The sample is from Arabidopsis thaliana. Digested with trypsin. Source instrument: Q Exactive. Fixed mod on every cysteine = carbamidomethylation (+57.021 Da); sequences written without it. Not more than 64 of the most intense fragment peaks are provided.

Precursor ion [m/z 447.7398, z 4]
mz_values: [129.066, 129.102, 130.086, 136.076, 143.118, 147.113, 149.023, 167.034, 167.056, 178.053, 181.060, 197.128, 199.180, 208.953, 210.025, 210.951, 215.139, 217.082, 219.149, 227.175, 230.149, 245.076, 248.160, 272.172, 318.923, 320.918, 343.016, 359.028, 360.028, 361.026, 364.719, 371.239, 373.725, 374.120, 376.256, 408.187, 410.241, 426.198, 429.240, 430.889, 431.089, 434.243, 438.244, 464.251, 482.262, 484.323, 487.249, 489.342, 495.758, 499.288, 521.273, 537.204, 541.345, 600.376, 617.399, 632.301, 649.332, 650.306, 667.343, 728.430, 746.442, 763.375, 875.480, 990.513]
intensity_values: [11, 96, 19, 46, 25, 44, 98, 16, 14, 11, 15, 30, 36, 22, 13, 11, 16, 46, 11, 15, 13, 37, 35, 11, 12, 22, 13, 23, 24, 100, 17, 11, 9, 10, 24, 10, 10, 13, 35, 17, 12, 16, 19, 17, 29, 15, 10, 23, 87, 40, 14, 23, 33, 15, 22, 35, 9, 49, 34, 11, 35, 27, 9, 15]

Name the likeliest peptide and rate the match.
1. ELKEQGLDEEQLKTK | very strong, 99%

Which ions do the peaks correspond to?
147.113 (y1), 248.160 (y2), 376.256 (y3), 489.342 (y4), 617.399 (y5), 746.442 (y6), 373.725 (y6++), 875.480 (y7), 438.244 (y7++), 990.513 (y8), 495.758 (y8++), 650.306 (b11++), 129.102 (y1-H2O), 130.086 (y1-NH3), 230.149 (y2-H2O), 600.376 (y5-NH3), 728.430 (y6-H2O), 364.719 (y6-H2O++), 429.240 (y7-H2O++), 487.249 (y8-NH3++), 482.262 (b4-H2O), 667.343 (b6-H2O), 215.139 (a2), 374.120 (DEE internal), 499.288 (LKEQ internal)

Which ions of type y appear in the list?
y1, y2, y3, y4, y5, y6, y7 and y8.

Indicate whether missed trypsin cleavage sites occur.
Yes; the enzyme missed 2, after K3 and K13.

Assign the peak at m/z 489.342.
The ion y4 gives the peak at m/z 489.342; it corresponds to the last 4 residues (LKTK), charge 1+.